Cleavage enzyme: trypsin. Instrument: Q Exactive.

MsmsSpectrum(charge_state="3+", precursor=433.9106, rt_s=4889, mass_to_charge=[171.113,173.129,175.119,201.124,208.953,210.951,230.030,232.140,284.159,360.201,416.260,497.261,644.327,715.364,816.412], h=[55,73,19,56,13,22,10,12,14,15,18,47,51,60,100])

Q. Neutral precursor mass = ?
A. From (m/z − 1.00728) × 3 we get 1298.710 Da.

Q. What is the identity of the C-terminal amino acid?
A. It is arginine (R).

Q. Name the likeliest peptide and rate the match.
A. GILSLTAFHQGR (99%)

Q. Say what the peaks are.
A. y7 (816.41), internal LS-CO (173.13), y6 (715.36), internal LS (201.12), b2 (171.11), y5 (644.33), y4 (497.26), y1 (175.12), y3 (360.20), y2 (232.14)

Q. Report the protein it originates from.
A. Mitochondrial carrier protein (THAPSDRAFT_3932, B8BWD2, Thalassiosira pseudonana), residues 279 to 290.